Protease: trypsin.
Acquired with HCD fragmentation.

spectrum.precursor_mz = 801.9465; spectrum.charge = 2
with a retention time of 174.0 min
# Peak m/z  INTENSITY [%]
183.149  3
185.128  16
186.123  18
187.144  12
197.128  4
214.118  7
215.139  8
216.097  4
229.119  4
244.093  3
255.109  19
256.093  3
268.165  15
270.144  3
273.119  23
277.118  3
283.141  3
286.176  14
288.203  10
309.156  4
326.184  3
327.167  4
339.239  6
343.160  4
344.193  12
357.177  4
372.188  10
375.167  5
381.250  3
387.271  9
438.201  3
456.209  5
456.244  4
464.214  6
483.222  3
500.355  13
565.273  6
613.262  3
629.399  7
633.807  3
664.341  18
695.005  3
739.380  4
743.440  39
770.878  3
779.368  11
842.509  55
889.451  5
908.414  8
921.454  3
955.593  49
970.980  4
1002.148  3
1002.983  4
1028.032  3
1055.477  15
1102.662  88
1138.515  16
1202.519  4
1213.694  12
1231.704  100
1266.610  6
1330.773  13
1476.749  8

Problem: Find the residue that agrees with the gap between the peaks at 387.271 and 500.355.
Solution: It works out to 113.084, which fits leucine or isoleucine (L/I) (residue mass 113.084).

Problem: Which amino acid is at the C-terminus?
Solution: R, arginine.

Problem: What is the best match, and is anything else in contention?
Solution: GTNVEFLVNELVLR
Certainty: 0.99

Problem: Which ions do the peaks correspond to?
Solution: internal-NV-CO (186.123), internal-NV (214.118), internal-TN (216.097), internal-VE (229.119), internal-NE (244.093), b3-H2O (255.109), b3-NH3 (256.093), b3 (273.119), internal-EF (277.118), y2 (288.203), internal-NVE (343.160), a4 (344.193), internal-NEL (357.177), b4 (372.188), y3 (387.271), internal-LVNE (456.244), b5-H2O (483.222), y4 (500.355), y5 (629.399), y6 (743.440), y7 (842.509), y8 (955.593), y9 (1102.662), y10-H2O (1213.694), y10 (1231.704), y11 (1330.773)

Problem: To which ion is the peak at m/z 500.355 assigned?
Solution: m/z 500.355, ion y4, the last 4 residues (LVLR), charge 1+.

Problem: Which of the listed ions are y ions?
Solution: y2, y3, y4, y5, y6, y7, y8, y9, y10 and y11.

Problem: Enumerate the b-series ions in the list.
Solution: b3 and b4.

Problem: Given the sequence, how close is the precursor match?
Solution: The computed m/z is 801.9461; the error is therefore +0.5 ppm.